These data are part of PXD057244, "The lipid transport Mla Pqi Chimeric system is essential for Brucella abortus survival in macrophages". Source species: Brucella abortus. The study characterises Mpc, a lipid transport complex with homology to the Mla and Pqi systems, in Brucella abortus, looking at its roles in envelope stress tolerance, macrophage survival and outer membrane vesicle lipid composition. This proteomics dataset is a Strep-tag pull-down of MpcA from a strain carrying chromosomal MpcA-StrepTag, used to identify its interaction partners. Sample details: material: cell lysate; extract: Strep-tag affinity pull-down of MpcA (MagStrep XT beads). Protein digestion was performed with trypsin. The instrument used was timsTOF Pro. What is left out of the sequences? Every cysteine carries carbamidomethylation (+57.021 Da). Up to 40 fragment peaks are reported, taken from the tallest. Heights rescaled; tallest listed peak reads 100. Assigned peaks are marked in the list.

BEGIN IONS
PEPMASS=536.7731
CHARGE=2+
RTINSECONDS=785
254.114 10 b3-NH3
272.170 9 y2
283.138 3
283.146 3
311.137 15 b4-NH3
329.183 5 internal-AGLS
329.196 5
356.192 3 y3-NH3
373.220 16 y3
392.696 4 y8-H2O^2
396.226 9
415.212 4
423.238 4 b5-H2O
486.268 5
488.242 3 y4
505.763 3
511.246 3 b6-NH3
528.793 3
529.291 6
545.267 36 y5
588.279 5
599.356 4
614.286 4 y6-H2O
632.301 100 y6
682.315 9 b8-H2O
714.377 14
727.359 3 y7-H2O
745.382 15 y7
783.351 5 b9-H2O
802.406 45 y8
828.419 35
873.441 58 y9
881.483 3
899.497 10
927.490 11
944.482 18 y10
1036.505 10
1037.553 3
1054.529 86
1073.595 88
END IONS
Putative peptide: QAAGLSGDTPR
Reliability: 0.99
Calculated monoisotopic mass: 1071.5309 Da | Cleavages seen: 9 of 10 | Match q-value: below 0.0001 | Taxon: Brucella abortus | Observed mass: 1071.532 Da
Likely also present: LRSEIDNVK (2+, m/z 537.30): b4 486.27; b6 714.38; b7 828.42; b8 927.49